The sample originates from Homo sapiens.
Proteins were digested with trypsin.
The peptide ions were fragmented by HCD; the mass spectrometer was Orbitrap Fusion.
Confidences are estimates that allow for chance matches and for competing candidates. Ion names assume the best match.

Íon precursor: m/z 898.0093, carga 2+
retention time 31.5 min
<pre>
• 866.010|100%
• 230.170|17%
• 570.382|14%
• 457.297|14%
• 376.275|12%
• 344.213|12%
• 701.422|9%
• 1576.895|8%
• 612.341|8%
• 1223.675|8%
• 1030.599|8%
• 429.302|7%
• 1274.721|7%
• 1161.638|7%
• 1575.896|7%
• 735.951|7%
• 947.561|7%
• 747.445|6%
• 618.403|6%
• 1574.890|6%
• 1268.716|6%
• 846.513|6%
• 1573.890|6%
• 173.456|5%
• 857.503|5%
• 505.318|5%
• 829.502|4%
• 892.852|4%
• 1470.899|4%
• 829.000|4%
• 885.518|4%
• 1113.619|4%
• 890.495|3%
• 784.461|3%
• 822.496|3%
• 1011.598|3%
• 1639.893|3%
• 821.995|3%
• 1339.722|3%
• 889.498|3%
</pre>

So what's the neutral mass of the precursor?
1794.004 Da, calculated as (m/z − 1.00728) × 2.

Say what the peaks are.
376.275 (y1), 505.318 (y2), 618.403 (y3), 747.445 (y4), 846.513 (y5), 947.561 (y6), 344.213 (b1), 457.297 (b2), 570.382 (b3), 701.422 (b4), 1030.599 (y7-CH4SO), 1161.638 (y8-CH4SO), 1274.721 (y9-CH4SO), 784.461 (b5-CH4SO), 1113.619 (b8-CH4SO), 429.302 (a2), 866.010 (parent-CH4SO++), 889.498 (parent-NH3++), 230.170 (intact tag)

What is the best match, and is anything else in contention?
[TMT6plex]-NILMM[Oxidation]TVELEK[TMT6plex]
Conf.: fairly high, 95%

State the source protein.
Leucine-rich repeat-containing protein 37A (LRRC37A, A6NMS7), residues 1007 to 1017 (other genes whose proteins hold it: 2).

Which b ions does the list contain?
b1, b2, b3 and b4.